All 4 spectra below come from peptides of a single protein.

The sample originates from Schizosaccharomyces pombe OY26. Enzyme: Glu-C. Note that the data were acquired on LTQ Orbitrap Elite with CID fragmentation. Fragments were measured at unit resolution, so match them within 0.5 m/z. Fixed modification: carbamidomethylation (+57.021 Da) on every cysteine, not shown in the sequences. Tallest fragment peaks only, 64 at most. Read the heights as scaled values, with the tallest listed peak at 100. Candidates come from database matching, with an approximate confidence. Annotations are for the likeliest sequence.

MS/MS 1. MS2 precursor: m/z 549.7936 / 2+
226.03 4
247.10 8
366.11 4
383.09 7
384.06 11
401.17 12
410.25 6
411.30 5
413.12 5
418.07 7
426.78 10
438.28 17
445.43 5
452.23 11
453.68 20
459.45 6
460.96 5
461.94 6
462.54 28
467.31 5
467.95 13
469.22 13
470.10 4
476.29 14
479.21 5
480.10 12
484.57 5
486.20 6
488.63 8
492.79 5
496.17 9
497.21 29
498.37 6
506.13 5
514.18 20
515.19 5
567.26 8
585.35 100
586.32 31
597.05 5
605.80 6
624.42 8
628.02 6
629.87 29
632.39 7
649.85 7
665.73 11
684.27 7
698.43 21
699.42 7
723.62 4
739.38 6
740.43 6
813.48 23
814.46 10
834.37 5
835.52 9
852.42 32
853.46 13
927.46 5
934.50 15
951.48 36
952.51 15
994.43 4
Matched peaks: 247.10: y(2); 383.09: b(4)-H2O; 384.06: b(4)-NH3; 401.17: b(4); 426.78: b(8)^2; 476.29: b(9)^2; 486.20: a(5); 492.79: y(9)^2; 496.17: b(5)-H2O; 497.21: b(5)-NH3; 498.37: b(5)-NH3 iso1; 514.18: b(5); 515.19: b(5) iso1; 567.26: y(5)-H2O; 585.35: y(5); 586.32: y(5) iso1; 698.43: y(6); 699.42: y(6) iso1; 739.38: b(7); 813.48: y(7); 814.46: y(7) iso1; 834.37: b(8)-H2O; 835.52: b(8)-NH3; 852.42: b(8); 853.46: b(8) iso1; 927.46: y(8); 934.50: b(9)-NH3; 951.48: b(9); 952.51: b(9) iso1
Suggested sequence: NGNDLPKLVE - secure, 99%

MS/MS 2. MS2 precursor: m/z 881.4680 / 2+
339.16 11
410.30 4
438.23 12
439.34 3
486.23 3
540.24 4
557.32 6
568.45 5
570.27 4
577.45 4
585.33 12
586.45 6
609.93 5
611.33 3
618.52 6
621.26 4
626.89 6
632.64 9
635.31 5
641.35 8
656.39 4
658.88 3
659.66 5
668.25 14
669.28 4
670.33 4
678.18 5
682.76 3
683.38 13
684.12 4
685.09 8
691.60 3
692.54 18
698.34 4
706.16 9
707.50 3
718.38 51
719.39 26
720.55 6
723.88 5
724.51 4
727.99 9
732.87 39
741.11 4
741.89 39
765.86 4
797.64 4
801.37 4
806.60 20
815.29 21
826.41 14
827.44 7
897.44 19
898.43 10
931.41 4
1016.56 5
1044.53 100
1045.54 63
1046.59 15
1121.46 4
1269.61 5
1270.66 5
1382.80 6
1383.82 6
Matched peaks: 570.27: b(5); 621.26: y(5); 641.35: b(6); 698.34: b(7); 718.38: y(6); 719.39: y(6) iso1; 741.89: b(14)^2; 826.41: b(8); 827.44: b(8) iso1; 897.44: b(9); 898.43: b(9) iso1; 1016.56: a(10); 1044.53: b(10); 1045.54: b(10) iso1; 1121.46: y(10); 1269.61: b(12); 1270.66: b(12) iso1; 1382.80: b(13); 1383.82: b(13) iso1
Suggested sequence: LRQATAGQAFPQLVFD - secure, 99%

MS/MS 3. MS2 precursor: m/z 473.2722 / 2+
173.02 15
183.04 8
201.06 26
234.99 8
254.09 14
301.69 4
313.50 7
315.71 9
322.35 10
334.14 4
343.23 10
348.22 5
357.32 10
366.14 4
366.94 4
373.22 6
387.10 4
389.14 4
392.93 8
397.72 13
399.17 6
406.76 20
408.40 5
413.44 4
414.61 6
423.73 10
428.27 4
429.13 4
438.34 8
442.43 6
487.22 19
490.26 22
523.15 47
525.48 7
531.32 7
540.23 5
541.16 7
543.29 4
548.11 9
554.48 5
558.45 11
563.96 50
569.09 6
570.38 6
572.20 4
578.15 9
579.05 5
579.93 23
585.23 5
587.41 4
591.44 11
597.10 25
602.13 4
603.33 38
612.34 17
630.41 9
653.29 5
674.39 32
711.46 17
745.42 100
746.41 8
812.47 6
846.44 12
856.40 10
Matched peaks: 173.02: a(2); 183.04: b(2)-H2O; 201.06: b(2); 234.99: y(2); 254.09: b(3)-H2O; 334.14: y(3); 343.23: b(4); 373.22: y(7)^2; 406.76: b(8)^2; 423.73: y(8)^2; 428.27: a(5); 438.34: b(5)-H2O; 490.26: y(4); 603.33: y(5); 612.34: b(6); 674.39: y(6); 711.46: b(7); 745.42: y(7); 746.41: y(7) iso1; 812.47: b(8); 846.44: y(8)
Suggested sequence: VTAALRVTD - secure, 99%

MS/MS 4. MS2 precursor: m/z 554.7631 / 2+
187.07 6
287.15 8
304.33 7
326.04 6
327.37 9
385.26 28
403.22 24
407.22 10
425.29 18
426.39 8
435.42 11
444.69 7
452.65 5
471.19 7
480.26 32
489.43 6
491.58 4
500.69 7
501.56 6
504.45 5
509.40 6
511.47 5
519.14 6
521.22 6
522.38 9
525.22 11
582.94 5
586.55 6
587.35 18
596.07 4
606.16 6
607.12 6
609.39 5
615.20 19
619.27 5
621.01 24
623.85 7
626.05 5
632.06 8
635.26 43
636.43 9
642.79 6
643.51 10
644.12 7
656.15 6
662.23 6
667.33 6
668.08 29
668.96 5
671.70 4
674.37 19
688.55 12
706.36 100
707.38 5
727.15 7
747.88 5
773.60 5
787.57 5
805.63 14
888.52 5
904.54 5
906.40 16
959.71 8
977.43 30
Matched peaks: 187.07: b(2); 304.33: y(3); 385.26: b(4)-H2O; 403.22: b(4); 435.42: y(4); 522.38: y(5); 587.35: b(6); 609.39: y(6); 674.37: b(7); 706.36: y(7); 707.38: y(7) iso1; 888.52: b(9)-H2O; 904.54: y(9)-H2O; 906.40: b(9); 977.43: b(10)
Suggested sequence: SVSEPSSMTAL - secure, 99%

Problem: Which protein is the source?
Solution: Elongation factor 2 (eft201, O14460).

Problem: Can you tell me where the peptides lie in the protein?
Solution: VTAALRVTD (115-123), NGNDLPKLVE (497-506), SVSEPSSMTAL (566-576), LRQATAGQAFPQLVFD (784-799).

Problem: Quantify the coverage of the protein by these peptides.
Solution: The covered part amounts to 46 of 842 residues (5%).